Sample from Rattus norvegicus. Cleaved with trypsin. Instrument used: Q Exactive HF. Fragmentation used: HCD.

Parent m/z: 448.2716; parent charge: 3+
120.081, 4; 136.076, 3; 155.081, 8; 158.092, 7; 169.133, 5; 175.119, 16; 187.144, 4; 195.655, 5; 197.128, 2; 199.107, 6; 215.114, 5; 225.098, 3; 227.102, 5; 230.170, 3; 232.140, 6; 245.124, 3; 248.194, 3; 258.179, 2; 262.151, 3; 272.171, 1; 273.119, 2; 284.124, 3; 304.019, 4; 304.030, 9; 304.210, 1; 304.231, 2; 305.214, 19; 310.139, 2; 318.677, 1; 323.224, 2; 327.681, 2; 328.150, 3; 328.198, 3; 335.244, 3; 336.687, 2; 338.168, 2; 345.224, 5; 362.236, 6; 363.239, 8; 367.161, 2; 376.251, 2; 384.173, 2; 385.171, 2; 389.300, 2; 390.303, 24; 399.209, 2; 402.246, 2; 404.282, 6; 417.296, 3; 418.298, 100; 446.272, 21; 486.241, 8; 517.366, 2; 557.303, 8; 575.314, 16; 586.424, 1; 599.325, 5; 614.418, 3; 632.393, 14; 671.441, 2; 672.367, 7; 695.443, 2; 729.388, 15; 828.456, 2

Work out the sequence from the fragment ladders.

Neutral precursor mass: 1341.793 Da, from m/z 448.2716 at charge 3+.

y ladder from the C-terminus, baseline water + proton = 19.018:
y1 175.119: +156.101 = R
y2 232.140: +57.021 = G
y3 345.224: +113.084 = L/I
y4 446.272: +101.048 = T
y5 575.314: +129.042 = E
y6 672.367: +97.053 = P
y7 729.388: +57.021 = G
y8 828.456: +99.068 = V
Between the last y ion and the whole peptide (MH+): 514.34 = a gap that could be L/I + P, after taking off the terminal +304.21

Series: b; read from: N-terminus; start: a proton (1.007):
b1 418.298: +417.291 = L/I with the terminal +304.21
b3 614.418: +196.120 = a gap that could be P + V
b4 671.441: +57.023 = G

From b 418.298, y 828.456 and the neutral mass: 97.05 = P

The peptide matched here is [TMTpro]-IPVGPETLGR; its mass is calculated as 1341.794 Da. The ladders do not distinguish L from I.

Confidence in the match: high, 99%
Peak annotations:
155.081,int GP
158.092,y1-NH3
169.133,int PV-CO
175.119,y1
197.128,int PV
199.107,int PE-CO
215.114,y2-NH3
227.102,int PE
232.140,y2
284.124,int GPE
305.214,cleaved tag
310.139,int PET-H2O
327.681,y6-H2O++
328.150,int PET
328.198,y3-NH3
336.687,y6++
345.224,y3
385.171,int GPET
390.303,a1
418.298,b1
446.272,y4
557.303,y5-H2O
575.314,y5
586.424,a3
614.418,b3
671.441,b4
672.367,y6
729.388,y7
828.456,y8